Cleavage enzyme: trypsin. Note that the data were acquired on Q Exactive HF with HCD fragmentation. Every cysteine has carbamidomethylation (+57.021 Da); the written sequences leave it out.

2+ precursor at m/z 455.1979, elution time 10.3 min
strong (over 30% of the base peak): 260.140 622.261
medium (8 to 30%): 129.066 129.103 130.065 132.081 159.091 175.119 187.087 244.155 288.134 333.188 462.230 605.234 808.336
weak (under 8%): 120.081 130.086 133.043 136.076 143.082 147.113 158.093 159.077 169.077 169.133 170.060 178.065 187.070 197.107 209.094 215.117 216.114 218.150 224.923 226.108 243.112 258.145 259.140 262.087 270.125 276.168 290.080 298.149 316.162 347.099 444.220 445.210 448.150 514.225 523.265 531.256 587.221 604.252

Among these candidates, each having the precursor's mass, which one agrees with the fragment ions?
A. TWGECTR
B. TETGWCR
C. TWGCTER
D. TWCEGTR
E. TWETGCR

Best fit: D
How many b and y ions does each candidate match? 5 for A, 2 for B, 4 for C, 7 for D and 4 for E.

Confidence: 0.99
Assigned peaks:
133.043 imm C(cam)
158.093 y1-NH3
159.077 int. GT
159.091 imm W
175.119 y1
187.070 int. EG
259.140 y2-NH3
260.140 a2
262.087 int. CE-CO
270.125 b2-H2O
276.168 y2
288.134 b2
290.080 int. CE
316.162 y3-NH3
333.188 y3
347.099 int. CEG
444.220 y4-H2O
448.150 int. CEGT
462.230 y4
604.252 y5-H2O
605.234 y5-NH3
622.261 y5
808.336 y6